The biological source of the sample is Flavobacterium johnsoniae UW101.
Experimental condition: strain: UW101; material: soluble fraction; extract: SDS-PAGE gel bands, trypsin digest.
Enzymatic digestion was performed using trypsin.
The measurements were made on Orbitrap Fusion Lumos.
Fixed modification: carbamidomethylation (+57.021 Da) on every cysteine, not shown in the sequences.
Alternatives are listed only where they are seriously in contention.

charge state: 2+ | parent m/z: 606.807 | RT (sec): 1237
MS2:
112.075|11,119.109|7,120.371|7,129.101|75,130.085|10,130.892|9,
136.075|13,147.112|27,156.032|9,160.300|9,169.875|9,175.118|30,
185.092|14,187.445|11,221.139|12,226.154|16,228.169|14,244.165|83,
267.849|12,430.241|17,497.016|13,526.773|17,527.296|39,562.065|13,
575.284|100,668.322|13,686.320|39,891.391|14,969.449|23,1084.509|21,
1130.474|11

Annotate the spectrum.
y1-H2O 129.101, y1-NH3 130.085, immonium Y 136.075, y1 147.112, y2-H2O 226.154, y2 244.165, y3 430.241, y4 527.296, b5 686.320, b7 969.449, y8 1084.509

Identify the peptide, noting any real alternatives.
* KEQYHPWPK (near certain)

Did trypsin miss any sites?
Yes: after K1 (1 in all).